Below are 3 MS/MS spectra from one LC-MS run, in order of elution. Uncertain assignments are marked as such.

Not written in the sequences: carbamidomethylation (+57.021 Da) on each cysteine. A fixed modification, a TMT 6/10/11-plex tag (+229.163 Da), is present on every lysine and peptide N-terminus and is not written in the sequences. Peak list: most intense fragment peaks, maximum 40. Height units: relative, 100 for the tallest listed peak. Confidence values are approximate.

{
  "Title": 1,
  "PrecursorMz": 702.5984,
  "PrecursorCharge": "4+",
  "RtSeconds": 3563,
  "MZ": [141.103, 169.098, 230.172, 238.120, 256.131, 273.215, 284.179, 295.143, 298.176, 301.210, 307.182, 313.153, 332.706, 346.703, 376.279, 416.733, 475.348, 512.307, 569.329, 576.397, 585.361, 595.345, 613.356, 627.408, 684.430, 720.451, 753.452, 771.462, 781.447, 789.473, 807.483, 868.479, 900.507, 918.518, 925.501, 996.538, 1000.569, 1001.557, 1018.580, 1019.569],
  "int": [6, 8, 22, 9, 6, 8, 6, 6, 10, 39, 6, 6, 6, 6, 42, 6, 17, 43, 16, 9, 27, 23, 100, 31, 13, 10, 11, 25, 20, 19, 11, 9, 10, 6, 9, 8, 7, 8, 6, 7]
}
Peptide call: APNTPASGANGDGSM[+15.9949]SQTQ[-17.0265]SGSTVK, probability 0.65; else APNTPASGAN[-17.0265]GDGSM[+15.9949]SQTQSGSTVK, probability 0.10
Peak labels (top candidate): 613.356 b4, 512.307 b3, 376.279 y1, 301.210 b1, 585.361 a4, 595.345 b4-H2O, 230.172 tag ion, 781.447 b6, 789.473 y6-H2O, 475.348 y2, 753.452 a6, 807.483 y6, 900.507 y7-H2O, 720.451 y5, 238.120 internal PAS-H2O, 925.501 b8, 576.397 y3, 868.479 b7, 1001.557 y8-H2O, 169.098 internal PA, 273.215 a1, 996.538 b9, 1019.569 y8, 295.143 internal PNT-H2O, 141.103 internal PA-CO, 918.518 y7, 256.131 internal PAS, 313.153 internal PNT

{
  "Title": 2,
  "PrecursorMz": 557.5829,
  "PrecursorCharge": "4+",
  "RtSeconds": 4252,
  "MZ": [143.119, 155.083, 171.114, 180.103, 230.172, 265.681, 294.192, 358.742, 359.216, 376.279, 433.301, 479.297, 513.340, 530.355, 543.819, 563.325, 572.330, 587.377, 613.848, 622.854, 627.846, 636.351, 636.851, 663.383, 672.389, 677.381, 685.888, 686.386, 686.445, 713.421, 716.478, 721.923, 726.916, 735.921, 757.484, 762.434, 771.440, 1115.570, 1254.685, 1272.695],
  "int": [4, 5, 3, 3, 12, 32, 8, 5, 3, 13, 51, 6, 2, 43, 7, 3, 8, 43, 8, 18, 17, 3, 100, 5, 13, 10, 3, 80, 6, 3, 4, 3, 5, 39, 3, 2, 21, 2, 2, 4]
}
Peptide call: EKP[+15.9949]QEGEVVAVGPGK, probability 0.75
Peak labels: 636.851 b7++, 686.386 b8++, 433.301 y2, 587.377 y4, 530.355 y3, 735.921 b9++, 265.681 y3++, 771.440 b10++, 627.846 b7-H2O++, 376.279 y1, 230.172 tag ion, 677.381 b8-H2O++, 572.330 b6++, 294.192 y4++, 543.819 b5++, 686.445 y5, 479.297 b4++, 726.916 b9-H2O++, 358.742 b2++, 155.083 internal GP, 1272.695 b7, 143.119 internal VA-CO, 716.478 b2, 757.484 y6, 171.114 internal VA, 563.325 b6-H2O++, 359.216 b1, 762.434 b10-H2O++, 1254.685 b7-H2O

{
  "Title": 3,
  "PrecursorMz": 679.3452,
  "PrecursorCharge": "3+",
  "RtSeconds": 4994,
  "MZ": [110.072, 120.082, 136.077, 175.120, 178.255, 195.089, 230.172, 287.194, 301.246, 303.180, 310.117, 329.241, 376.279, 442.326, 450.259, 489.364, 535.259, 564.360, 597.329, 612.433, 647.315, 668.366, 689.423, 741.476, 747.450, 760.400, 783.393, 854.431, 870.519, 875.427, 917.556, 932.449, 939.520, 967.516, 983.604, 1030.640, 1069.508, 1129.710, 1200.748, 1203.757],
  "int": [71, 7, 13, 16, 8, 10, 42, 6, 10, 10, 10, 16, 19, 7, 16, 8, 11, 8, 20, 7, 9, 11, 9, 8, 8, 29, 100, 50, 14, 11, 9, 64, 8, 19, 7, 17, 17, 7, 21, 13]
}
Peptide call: GYFADALHGDLSQQ[+0.9840]QR, probability 0.55; else GYFADALHGDLSQ[+0.9840]QQR, probability 0.35
Source protein: ATP-dependent RNA helicase CshA (Dhaf_3118, B8G080) | Species: Desulfitobacterium hafniense
Peak labels (top candidate): 783.393 b5, 110.072 imm H, 932.449 y8, 854.431 b6, 230.172 tag ion, 760.400 y6, 597.329 b3, 967.516 b7, 1069.508 y9, 450.259 b2, 175.120 y1, 136.077 imm Y, 875.427 y7, 535.259 y9++, 668.366 b4, 195.089 internal HG, 310.117 internal HGD, 303.180 y2, 647.315 y5, 939.520 a7, 120.082 imm F, 287.194 b1

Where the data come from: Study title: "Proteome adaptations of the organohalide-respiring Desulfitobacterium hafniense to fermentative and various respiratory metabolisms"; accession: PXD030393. Organism(s): Desulfitobacterium hafniense DCB-2. Recorded for this sample: strain: DCB-2; material: cells; extract: OFF-Gel peptide fraction; fraction: 02. Protein digestion was performed with trypsin. Acquisition details: instrument Orbitrap Fusion Lumos, fragmentation HCD.